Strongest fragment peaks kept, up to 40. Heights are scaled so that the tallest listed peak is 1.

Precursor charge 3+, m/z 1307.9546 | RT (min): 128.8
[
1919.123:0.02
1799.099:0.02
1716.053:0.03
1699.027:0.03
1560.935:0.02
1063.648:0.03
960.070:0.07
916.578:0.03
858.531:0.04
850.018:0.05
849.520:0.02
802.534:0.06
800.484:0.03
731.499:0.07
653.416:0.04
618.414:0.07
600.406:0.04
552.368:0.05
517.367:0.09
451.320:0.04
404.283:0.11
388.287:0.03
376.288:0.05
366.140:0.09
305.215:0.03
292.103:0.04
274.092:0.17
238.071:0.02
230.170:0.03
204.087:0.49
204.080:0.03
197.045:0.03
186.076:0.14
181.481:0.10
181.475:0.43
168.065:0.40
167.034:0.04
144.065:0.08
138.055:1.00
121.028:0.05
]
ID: (+304.21)-VLTLAN(+2204.77)FTTK(+304.21) as its M+1 isotope, probability 0.90
PTMs: a TMTpro tag on the N-terminus, an N-glycan of composition HexNAc4Hex5NeuAc2 on N6 and a TMTpro tag on K10 | Backbone bonds with an ion: 9 of 9 | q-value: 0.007 | Taxon: Mus musculus | Order not fixed by the main ion series: none
Identified fragments: 138.055 -> HexNAc fragment | 144.065 -> HexNAc fragment | 168.065 -> HexNAc-2H2O | 186.076 -> HexNAc-H2O | 204.087 -> HexNAc | 274.092 -> NeuAc-H2O | 292.103 -> NeuAc | 305.215 -> intact tag | 366.140 -> HexHexNAc | 376.288 -> a1 | 404.283 -> b1 | 451.320 -> y1 | 517.367 -> b2 | 552.368 -> y2 | 600.406 -> b3-H2O | 618.414 -> b3 | 653.416 -> y3 | 731.499 -> b4 | 800.484 -> y4 | 802.534 -> b5 | 858.531 -> Y0(2+) | 916.578 -> b6 | 960.070 -> Y1(2+) | 1063.648 -> b7 | 1716.053 -> Y0 | 1919.123 -> Y1

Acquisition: Species in the dataset: Homo sapiens and Mus musculus. Urea lysis, reduction and alkylation, methanol-chloroform precipitation, Lys-C/trypsin digestion, TMTpro 16-plex labelling, high-pH reverse-phase fractionation into 20 pooled fractions, LC-MS/MS on an Orbitrap Eclipse. The sample: run type: fraction series; material: hippocampus; tmt channels: wild type and Crbn knockout mice (4 each); fraction: 4. enzyme=trypsin. Fragmentation: HCD; instrument: Orbitrap Eclipse.